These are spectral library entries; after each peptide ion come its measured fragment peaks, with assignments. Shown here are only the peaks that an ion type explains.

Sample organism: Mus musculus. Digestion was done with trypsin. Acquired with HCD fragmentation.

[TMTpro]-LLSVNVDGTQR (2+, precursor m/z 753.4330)
[158.092,3.8] "y1-NH3+"
[175.119,22.9] "y1+"
[286.151,5.9] "y2-NH3+"
[303.178,2.7] "y2+"
[305.214,11.2] "cleaved tag"
[390.304,8.5] "a1+"
[418.299,24.4] "b1+"
[443.236,3.5] "y4-H2O+"
[444.220,2.7] "y4-NH3+"
[461.246,100.0] "y4+"
[531.383,15.2] "b2+"
[576.272,3.8] "y5+"
[600.405,2.6] "b3-H2O+"
[618.415,11.7] "b3+"
[699.472,2.9] "b4-H2O+"
[717.484,8.0] "b4+"
[744.427,3.6] "p-H2O++"
[744.921,5.3] "p-NH3++"
[772.357,2.8] "y7-NH3+"
[789.384,6.8] "y7+"
[831.527,12.6] "b5+"
[888.452,5.2] "y8+"
[930.594,4.9] "b6+"
[975.485,17.2] "y9+"
[1045.622,20.1] "b7+"
[1088.570,23.8] "y10+"
[1203.690,2.5] "b9+"
Posterior probability: 0.99

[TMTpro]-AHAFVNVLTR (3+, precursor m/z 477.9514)
[120.081,32.8] "imm(F)"
[158.092,3.8] "y1-NH3+"
[175.119,15.2] "y1+"
[186.124,4.0] "y3-H2O++"
[191.118,9.3] "internal AF-CO"
[209.103,3.1] "internal HA"
[214.119,5.4] "internal VN"
[219.113,5.2] "internal AF"
[257.159,100.0] "b2++"
[259.140,3.5] "y2-NH3+"
[276.166,4.6] "y2+"
[292.677,70.8] "b3++"
[305.214,4.7] "cleaved tag"
[313.187,2.2] "internal VNV"
[348.257,5.2] "a1+"
[361.187,2.6] "internal FVN"
[366.212,24.1] "b4++"
[372.224,3.3] "y3-NH3+"
[376.251,48.2] "b1+"
[389.251,14.1] "y3+"
[415.746,6.2] "b5++"
[472.768,11.7] "b6++"
[485.316,5.2] "a2+"
[488.319,13.1] "y4+"
[513.311,28.7] "b2+"
[522.301,4.1] "b7++"
[528.801,3.9] "y9++"
[556.354,2.4] "a3+"
[584.348,18.6] "b3+"
[585.334,6.1] "y5-NH3+"
[602.362,64.5] "y5+"
[701.430,57.4] "y6+"
[731.415,3.7] "b4+"
[848.498,48.0] "y7+"
[919.535,25.5] "y8+"
Posterior probability: 0.99